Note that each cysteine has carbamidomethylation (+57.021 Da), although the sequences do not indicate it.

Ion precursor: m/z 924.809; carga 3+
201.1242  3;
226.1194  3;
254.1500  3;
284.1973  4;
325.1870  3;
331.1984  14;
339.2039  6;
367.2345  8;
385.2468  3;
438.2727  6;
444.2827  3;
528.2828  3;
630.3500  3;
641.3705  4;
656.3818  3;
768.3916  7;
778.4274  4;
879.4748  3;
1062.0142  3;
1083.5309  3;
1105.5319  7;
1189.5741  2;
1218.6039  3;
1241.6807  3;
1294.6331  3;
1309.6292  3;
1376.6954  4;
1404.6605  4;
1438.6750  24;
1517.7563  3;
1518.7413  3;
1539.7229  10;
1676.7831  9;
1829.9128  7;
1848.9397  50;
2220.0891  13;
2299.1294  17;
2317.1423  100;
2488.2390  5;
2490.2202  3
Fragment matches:
201.12: internal VT
284.20: b3+
367.23: b4-H2O+
385.25: b4+
438.27: b5-H2O+
528.28: internal PPGYL
641.37: internal PPGYLL
768.39: y6+
1062.01: y18++
1083.53: y9+
1438.68: y12+
1539.72: y13+
1676.78: y14+
2220.09: y19+
2299.13: y20-H2O+
2317.14: y20+
Top candidate: AIVTAPPGYLLHTPEESLDTHHFAR
Estimated probability: 90%
Modified residues: none; Chemical formula: C126H190N34O37; Explained intensity: 60%; Bonds covered: 10 of 24; Taxon: Streptomyces rimosus; Observed mass: 2771.405 Da; Residues whose order the peaks leave open: A1-V3, G8-L11, P14-E16, S17-D19, T20-R25

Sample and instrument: Species sampled: Streptomyces rimosus subsp. rimosus. Conditions of this sample: material: cells. Digest: trypsin. Measured on Q Exactive HF. Peaks come from MaxQuant's processed lists, in which most multiply charged fragments are given as 1+.